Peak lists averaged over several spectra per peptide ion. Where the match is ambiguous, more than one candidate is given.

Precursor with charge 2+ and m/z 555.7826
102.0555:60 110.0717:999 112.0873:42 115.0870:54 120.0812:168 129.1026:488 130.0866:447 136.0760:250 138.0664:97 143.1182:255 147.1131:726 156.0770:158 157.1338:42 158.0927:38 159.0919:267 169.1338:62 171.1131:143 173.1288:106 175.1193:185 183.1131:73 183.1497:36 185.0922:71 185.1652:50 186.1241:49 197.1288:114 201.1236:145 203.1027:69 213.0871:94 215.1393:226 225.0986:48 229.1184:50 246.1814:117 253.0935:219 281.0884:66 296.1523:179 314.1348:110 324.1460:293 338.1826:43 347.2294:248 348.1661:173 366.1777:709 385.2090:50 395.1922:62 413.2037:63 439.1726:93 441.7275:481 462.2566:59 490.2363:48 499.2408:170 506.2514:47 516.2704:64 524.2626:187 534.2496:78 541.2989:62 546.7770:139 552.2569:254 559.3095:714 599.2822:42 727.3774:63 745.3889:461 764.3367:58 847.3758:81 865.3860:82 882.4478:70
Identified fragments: 110.07 is immonium H; 129.10 is y1-18; 130.09 is y1-17; 147.11 is y1; 159.09 is immonium W; 185.09 is PD-28 internal; 201.12 is a2; 213.09 is PD internal; 225.10 is DH-28 internal; 229.12 is b2; 246.18 is y2; 253.09 is DH internal; 296.15 is HW-28 internal; 314.13 is PDT internal; 324.15 is HW internal; 338.18 is a3; 347.23 is y3; 348.17 is b3-18; 366.18 is b3; 413.20 is PDTV internal; 439.17 is DHW internal; 441.73 is y7^2; 462.26 is y4; 490.24 is y8-18^2; 499.24 is y8^2; 524.26 is a4; 534.25 is b4-18; 541.30 is y5-18; 546.78 is parent-18^2; 552.26 is b4; 559.31 is y5; 727.38 is y6-18; 745.39 is y6; 764.34 is b6; 847.38 is b7-18; 865.39 is b7; 882.45 is y7
Putative IDs:
1) LDHWPDTVK	near certain, 99%
Mods: none
Elemental formula: C51H75N13O15
Calculated mass: 1109.5506 Da
Cleavages seen: 8 of 8
Source protein: Leucine--tRNA ligase (leuS, P07813)
Organism: Escherichia coli
Order not shown by the fragments: none

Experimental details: The analysed material came from Escherichia coli. The fragments were produced by HCD.